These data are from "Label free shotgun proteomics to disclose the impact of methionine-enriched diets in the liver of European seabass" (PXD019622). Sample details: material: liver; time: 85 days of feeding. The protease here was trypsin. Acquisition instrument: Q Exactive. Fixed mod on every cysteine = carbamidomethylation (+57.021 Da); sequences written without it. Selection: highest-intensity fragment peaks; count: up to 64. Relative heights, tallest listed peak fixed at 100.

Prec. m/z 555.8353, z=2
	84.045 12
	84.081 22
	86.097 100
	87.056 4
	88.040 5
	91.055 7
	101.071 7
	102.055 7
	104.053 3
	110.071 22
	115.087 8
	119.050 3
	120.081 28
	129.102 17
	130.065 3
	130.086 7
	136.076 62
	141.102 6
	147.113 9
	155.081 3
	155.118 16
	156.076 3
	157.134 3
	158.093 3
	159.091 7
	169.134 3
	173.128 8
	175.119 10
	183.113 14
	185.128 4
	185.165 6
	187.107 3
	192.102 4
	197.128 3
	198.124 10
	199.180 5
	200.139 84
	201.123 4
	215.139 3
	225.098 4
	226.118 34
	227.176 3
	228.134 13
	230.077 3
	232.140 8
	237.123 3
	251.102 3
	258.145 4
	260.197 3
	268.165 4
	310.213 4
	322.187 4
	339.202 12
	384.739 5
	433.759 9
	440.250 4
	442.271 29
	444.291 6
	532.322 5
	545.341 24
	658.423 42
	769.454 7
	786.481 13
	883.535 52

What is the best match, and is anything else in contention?
NIPQLTLVGR
Match probability: 0.99
Alternatives: n/a

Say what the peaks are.
y1 (175.119), y2 (232.140), y4 (444.291), y5 (545.341), y6 (658.423), y7 (786.481), y8 (883.535), y8^2 (442.271), b2 (228.134), y1-17 (158.093), y7-17 (769.454), y7-18^2 (384.739), y8-17^2 (433.759), a1 (87.056), a2 (200.139), internal-LT-18 (197.128), internal-PQ-28 (198.124), internal-LT (215.139), internal-PQ (226.118), internal-IPQ (339.202), internal-PQLT (440.250), imm(Q-17) (84.045), imm(L/I) (86.097), imm(Q) (101.071)

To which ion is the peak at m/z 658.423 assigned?
m/z: 658.423 | Ion: y6 | Description: the last 6 residues (LTLVGR), charge 1+

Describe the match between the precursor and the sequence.
The theoretical value, m/z 555.8351, yields a relative error of +0.3 ppm.

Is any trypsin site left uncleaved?
Count: 0.